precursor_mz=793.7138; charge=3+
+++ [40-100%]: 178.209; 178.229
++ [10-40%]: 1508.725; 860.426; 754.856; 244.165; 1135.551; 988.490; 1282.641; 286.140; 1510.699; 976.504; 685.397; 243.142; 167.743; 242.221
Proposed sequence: DGLLENQTPEFFQDVC[Carbamidomethyl]K[GG]PK
Match probability: 90%
Theoretical neutral mass: 2378.1213 Da
Share of listed intensity explained: 46%
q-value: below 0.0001
Protein match: Fatty acid synthase (FASN, P49327)
Species: Homo sapiens
Neutral mass: 2378.120 Da
Stretches of unproven order: D1-L3, L4-T8, P9-E10, D14-K17, P18-K19
Assigned peaks: [(244.165, "y2+"), (860.426, "y6+"), (988.490, "y7+"), (1135.551, "y8+"), (1282.641, "y9+"), (1508.725, "y11+"), (754.856, "y11++"), (286.140, "b3+")]

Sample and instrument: The sample was obtained from Homo sapiens. Conditions of this sample: strain: HEK293T; material: cells; genotype: mysterin RING finger mutant (H4014N) overexpression; extract: K-ε-GG ubiquitin remnant peptide enrichment. Enzyme used for proteolysis: trypsin. Instrument and fragmentation method: Orbitrap Fusion Lumos, HCD.